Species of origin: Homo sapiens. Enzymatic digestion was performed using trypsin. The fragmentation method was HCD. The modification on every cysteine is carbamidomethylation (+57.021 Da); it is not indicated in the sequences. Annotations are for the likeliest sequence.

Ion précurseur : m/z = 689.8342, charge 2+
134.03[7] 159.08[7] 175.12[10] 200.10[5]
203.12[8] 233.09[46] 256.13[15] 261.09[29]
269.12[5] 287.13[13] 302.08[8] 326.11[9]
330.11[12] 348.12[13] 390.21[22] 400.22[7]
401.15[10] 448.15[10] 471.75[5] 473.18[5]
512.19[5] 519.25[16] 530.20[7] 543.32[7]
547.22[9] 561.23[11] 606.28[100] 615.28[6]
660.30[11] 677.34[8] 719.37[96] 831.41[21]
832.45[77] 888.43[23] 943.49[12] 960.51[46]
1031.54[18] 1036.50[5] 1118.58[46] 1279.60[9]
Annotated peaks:
175.12	y1 +R
390.21	y3 +SQ
519.25	y4 +E
606.28	y5 +S
719.37	y6 +I
832.45	y7 +L
960.51	y8 +Q
1031.54	y9 +A
1118.58	y10 +S
943.49	y8-17
471.75	y8-18(2+)
159.08	int. SA
200.10	int. AQ
269.12	int. SAQ-18
287.13	int. SAQ
400.22	int. SAQL
Top candidate: VCSAQLISESQR with an M+1 precursor
Chance of being right: 90%
Modified residues: only the fixed ones
Formula: C55H96N18O21S
Theoretical neutral mass: 1376.6718 Da
Share of listed intensity explained: 62%
Taxon: Homo sapiens
Neutral mass: 1377.654 Da (M+1 peak)